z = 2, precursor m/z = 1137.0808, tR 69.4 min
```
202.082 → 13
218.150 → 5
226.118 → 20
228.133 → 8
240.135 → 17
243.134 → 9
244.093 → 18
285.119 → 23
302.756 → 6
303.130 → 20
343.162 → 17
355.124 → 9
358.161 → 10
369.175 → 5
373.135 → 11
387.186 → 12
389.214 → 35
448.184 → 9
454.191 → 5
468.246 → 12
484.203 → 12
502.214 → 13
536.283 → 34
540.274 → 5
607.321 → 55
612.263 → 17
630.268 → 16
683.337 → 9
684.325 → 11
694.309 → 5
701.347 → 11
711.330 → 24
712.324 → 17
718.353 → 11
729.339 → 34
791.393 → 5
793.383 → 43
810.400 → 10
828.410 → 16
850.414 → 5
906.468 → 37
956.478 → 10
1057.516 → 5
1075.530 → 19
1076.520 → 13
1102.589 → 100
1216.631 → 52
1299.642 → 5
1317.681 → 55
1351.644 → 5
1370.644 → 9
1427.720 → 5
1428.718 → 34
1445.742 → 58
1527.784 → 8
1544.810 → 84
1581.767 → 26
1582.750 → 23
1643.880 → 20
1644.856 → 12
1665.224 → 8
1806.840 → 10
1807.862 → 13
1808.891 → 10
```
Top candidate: GSLEDQVVQTNPVLE(cam)AFGNAK
Estimated confidence: 0.90
Formula: C98H157N27O35 | Calculated monoisotopic mass: 2272.1335 Da | Precursor error: +5.9 ppm | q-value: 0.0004
Matched peaks: 218.150 y2; 228.133 internal QV; 240.135 b3-H2O; 243.134 internal LE; 244.093 internal DQ; 343.162 internal DQV; 355.124 internal EDQ-H2O; 358.161 internal LED; 369.175 b4-H2O; 373.135 internal EDQ; 387.186 b4; 389.214 y4; 484.203 b5-H2O; 502.214 b5; 536.283 y5; 607.321 y6; 612.263 b6-H2O; 630.268 b6; 701.347 a7; 711.330 b7-H2O; 729.339 b7; 793.383 y7; 810.400 b8-H2O; 828.410 b8; 906.468 y8; 956.478 b9; 1057.516 b10; 1102.589 y10; 1216.631 y11; 1317.681 y12; 1427.720 y13-H2O; 1428.718 y13-NH3; 1445.742 y13; 1527.784 y14-NH3; 1544.810 y14; 1643.880 y15

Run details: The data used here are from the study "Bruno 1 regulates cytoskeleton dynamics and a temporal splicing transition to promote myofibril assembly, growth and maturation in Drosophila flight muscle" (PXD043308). Biological source: Drosophila melanogaster. The sample: material: flight muscle. Protease: trypsin. Spectra from Q Exactive HF, fragmentation method HCD.